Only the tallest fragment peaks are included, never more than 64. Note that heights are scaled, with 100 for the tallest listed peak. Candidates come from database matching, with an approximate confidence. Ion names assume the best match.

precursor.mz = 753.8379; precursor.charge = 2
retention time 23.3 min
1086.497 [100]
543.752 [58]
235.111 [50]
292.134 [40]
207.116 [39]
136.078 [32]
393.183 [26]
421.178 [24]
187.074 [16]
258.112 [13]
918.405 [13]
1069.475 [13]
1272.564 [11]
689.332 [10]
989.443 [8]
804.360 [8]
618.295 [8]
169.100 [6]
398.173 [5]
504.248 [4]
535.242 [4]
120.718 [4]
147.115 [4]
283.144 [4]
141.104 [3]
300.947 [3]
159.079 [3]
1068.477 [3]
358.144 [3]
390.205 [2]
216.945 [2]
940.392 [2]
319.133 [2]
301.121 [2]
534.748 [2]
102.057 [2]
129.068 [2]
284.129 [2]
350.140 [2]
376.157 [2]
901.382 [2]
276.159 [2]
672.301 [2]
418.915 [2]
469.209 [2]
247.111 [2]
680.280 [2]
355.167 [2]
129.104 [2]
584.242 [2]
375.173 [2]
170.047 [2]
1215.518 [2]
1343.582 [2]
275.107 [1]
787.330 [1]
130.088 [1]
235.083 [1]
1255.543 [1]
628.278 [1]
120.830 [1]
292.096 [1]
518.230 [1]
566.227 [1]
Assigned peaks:
y10	1086.497
y10++	543.752
b2	235.111
b3	292.134
a2	207.116
imm. Y	136.078
a4	393.183
b4	421.178
int GE	187.074
int AGE	258.112
y8	918.405
y10-NH3	1069.475
y12	1272.564
y6	689.332
y9	989.443
y7	804.360
y5	618.295
int PA	169.100
int PAND	398.173
y4	504.248
y10-NH3++	535.242
y1	147.115
int PAN	283.144
int PA-CO	141.104
int GE-CO	159.079
y10-H2O	1068.477
int NNE	358.144
y3	390.205
int AND	301.121
y10-H2O++	534.748
imm. E	102.057
int AG	129.068
int GEP	284.129
y8-NH3	901.382
y2	276.159
y13++	672.301
int PANDA	469.209
int AGEP	355.167
y1-H2O	129.104
y7-NH3	787.330
y1-NH3	130.088
y12-NH3	1255.543
y12-NH3++	628.278
b5	518.230
Call: YAGEPANDANNNEK
Confidence in the match: 99%
Precursor error: +15.2 ppm
Share of listed intensity explained: 93%
Bond coverage: 13 of 13
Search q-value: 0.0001
Protein: dITP/XTP pyrophosphatase (rdgB, A0A1D2L735)
Precursor neutral mass: 1505.661 Da
Order taken from the database: none

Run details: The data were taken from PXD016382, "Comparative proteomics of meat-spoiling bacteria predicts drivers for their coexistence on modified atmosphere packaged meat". Experimental condition: material: bacterial cells; medium: meat simulation medium; time: exponential growth phase. Digestion enzyme: trypsin. Instrument: Q Exactive HF-X, HCD.